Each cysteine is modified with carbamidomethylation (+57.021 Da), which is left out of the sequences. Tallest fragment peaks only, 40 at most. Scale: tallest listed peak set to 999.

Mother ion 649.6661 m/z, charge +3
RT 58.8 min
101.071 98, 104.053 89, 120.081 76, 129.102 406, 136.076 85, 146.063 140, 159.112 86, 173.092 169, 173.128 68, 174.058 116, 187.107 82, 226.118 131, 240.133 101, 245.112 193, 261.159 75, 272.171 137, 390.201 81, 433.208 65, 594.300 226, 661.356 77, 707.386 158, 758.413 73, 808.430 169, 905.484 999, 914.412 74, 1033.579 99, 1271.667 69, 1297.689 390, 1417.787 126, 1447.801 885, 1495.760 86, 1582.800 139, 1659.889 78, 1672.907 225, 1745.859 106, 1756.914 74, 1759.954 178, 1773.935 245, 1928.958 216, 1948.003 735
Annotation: y5+ = 594.300; y6+ = 707.386; y7+ = 808.430; y8+ = 905.484; y9+ = 1033.579; y12+ = 1417.787; y14+ = 1659.889; y15+ = 1773.935; b1+ = 174.058; b7+ = 914.412; y15-NH3+ = 1756.914; a1+ = 146.063; imm(Q) = 101.071; imm(M) = 104.053; imm(F) = 120.081
Peptide call: (+42.01)-MNNQKQQKPTLSGQRF - 0.99
Modifications: acetylation on the N-terminus
Chemical formula: C82H135N27O26S
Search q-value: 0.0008
Protein: eIF5-mimic protein 2 (Bzw1, Q9CQC6)
Residues: 1-16
Taxon: Mus musculus
Measured neutral mass: 1945.976 Da
Stretches of unproven order: N3-Q4, K5-Q7, S12-F16

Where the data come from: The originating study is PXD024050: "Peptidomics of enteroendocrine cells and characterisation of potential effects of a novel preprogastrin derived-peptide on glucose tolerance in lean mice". Sample from Mus musculus. The analysis was done without digesting the sample with a protease. The mass spectrometer used for acquisition was Q Exactive.